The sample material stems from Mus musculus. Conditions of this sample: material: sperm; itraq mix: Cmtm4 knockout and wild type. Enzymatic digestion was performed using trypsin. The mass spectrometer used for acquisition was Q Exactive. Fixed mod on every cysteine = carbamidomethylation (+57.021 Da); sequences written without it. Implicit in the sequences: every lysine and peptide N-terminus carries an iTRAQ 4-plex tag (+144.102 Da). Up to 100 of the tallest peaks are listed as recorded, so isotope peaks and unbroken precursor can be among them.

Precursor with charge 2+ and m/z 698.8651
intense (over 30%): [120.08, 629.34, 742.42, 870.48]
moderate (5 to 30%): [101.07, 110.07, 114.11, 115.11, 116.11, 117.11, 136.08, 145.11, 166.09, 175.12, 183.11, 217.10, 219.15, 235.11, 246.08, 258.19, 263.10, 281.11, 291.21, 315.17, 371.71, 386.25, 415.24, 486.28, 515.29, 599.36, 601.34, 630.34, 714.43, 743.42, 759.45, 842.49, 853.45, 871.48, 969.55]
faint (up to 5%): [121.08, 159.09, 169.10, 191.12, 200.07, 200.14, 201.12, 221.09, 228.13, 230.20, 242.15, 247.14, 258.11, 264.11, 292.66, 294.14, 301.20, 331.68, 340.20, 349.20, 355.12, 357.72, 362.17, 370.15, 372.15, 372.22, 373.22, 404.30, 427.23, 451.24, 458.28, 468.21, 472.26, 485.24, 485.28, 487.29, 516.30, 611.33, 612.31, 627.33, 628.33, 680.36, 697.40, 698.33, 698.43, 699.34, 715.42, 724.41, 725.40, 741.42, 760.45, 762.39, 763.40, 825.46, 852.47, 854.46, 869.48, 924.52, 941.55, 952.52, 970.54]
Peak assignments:
ion	m/z
y1 +F	166.09
y2 +D	281.11
b1 +I	258.19
b2 +Q	386.25
b3 +E	515.29
b4 +N	629.34
b5 +L	742.42
b6 +Q	870.48
b7 +V	969.55
y2-18	263.10
b4-18	611.33
b4-17	612.31
b5-18	724.41
b6-18	852.47
b6-17	853.45
b7-17	952.52
a1	230.20
a4	601.34
a5	714.43
a6	842.49
a7	941.55
int NL-28	200.14
int VF-28	219.15
int NL	228.13
int LQ	242.15
int VF	247.14
int QE	258.11
int VFD	362.17
int QEN	372.15
int QENL	485.24
immonium Q	101.07
immonium F	120.08
cleaved tag	145.11
reporter ion	114.11
reporter ion	115.11
reporter ion	116.11
reporter ion	117.11
immonium F isotope	121.08
y2-18 isotope	264.11
b3 isotope	516.30
b4 isotope	630.34
a5 isotope	715.42
b5 isotope	743.42
b6-17 isotope	854.46
b6 isotope	871.48
b7 isotope	970.54
Sequence: IQENLQVFDF - 50%; alternatively IQENIQVFDF - 50%
Neutral mass: 1395.716 Da